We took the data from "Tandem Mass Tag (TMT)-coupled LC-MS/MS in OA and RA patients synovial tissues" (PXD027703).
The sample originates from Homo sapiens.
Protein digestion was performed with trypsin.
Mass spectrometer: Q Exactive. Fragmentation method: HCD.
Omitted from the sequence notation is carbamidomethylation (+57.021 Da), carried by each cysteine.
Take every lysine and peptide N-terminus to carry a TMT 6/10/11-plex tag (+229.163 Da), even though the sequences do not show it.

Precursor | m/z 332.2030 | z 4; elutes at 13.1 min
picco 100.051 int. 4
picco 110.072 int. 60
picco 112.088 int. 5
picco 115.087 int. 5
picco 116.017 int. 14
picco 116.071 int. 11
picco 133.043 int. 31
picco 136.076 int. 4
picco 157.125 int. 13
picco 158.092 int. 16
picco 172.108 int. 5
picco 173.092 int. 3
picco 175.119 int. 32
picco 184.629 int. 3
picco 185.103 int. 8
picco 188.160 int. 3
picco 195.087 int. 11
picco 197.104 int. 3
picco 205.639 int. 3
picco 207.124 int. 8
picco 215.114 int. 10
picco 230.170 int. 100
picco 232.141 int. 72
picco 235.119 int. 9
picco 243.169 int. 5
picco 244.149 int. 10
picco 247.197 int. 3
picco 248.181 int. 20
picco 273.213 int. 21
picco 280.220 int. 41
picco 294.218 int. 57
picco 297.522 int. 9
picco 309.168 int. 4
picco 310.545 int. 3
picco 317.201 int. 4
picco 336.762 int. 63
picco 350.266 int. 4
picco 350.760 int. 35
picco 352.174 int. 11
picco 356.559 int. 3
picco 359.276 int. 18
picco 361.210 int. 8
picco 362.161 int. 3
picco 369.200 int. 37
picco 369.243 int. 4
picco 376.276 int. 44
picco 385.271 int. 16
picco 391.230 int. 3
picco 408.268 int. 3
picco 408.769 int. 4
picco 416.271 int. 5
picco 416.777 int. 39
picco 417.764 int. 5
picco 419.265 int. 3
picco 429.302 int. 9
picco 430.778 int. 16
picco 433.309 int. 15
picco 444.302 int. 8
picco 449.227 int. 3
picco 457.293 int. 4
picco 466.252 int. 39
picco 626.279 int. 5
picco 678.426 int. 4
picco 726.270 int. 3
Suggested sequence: KLCPHGR (99%)
PTMs: only the fixed ones | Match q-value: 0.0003 | Source protein: Fibrillin-1 (FBN1, P35555)
Fragment annotation:
175.119  y(1)
232.141  y(2)
369.200  y(3)
185.103  y(3) 2+
466.252  y(4)
626.279  y(5)
294.218  b(1) 2+
350.760  b(2) 2+
430.778  b(3) 2+
158.092  y(1)-NH3
215.114  y(2)-NH3
352.174  y(3)-NH3
449.227  y(4)-NH3
110.072  Imm-H
112.088  Imm-R-NH3
133.043  Imm-C(cam)
230.170  whole tag